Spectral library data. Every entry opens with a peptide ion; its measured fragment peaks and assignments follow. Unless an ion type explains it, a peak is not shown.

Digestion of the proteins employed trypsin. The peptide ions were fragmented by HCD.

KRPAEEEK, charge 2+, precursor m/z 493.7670
112.087 4 R-NH3 immonium
129.103 100 y1-H2O
130.087 49 y1-NH3
147.113 74 y1
169.098 4 PA internal
173.093 4 AE-CO internal
183.077 5 AE-H2O internal
201.089 4 AE internal
258.146 44 y2-H2O
259.093 5 EE internal
268.177 30 b2-NH3
276.156 31 y2
285.205 24 b2
298.141 5 PAE internal
347.188 4 b6-H2O^2
347.682 5 b6-NH3^2
356.196 5 b6^2
387.189 13 y3-H2O
405.201 8 y3
420.716 8 b7^2
427.182 4 PAEE internal
429.720 8 y7^2
453.293 4 b4
484.764 15 prec-H2O^2
485.259 22 prec-NH3^2
554.341 7 a5
565.310 6 b5-NH3
582.337 28 b5
683.388 26 a6
694.354 7 b6-NH3
702.334 26 y6
711.380 57 b6
812.429 32 a7
823.393 5 b7-NH3
840.425 51 b7
858.433 19 y7
Match probability: 99%